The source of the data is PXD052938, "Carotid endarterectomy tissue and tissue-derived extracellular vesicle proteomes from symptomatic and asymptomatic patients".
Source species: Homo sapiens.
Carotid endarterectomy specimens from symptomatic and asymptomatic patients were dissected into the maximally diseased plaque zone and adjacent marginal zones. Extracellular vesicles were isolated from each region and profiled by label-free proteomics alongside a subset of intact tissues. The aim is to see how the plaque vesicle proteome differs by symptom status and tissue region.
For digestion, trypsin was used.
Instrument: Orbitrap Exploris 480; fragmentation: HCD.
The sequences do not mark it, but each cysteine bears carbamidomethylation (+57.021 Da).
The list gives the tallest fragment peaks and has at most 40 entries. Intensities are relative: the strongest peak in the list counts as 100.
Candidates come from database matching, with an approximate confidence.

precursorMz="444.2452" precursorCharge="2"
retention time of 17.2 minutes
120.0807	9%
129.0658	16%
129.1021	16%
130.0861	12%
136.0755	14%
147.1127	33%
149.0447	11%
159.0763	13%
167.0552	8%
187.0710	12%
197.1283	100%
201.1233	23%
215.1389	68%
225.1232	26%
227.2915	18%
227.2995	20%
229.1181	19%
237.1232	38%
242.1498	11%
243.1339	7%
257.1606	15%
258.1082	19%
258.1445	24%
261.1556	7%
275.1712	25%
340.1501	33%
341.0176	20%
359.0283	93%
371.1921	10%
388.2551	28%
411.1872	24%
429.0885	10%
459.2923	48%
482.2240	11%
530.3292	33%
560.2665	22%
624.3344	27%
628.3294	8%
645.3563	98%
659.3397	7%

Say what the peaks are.
mz,ion
147.1127,y1 +K
275.1712,y2 +Q
388.2551,y3 +L
459.2923,y4 +A
530.3292,y5 +A
645.3563,y6 +D
243.1339,b2 +EI
129.1021,y1-18
130.0861,y1-17
257.1606,y2-18
258.1445,y2-17
628.3294,y6-17
225.1232,b2-18
340.1501,b3-18
411.1872,b4-18
482.2240,b5-18
215.1389,a2
159.0763,DA-28 internal
187.0710,DA internal
201.1233,ID-28 internal
229.1181,ID internal
242.1498,LQ internal
258.1082,DAA internal
371.1921,IDAA internal

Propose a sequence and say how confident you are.
EIDAALQK (almost certain, 99%)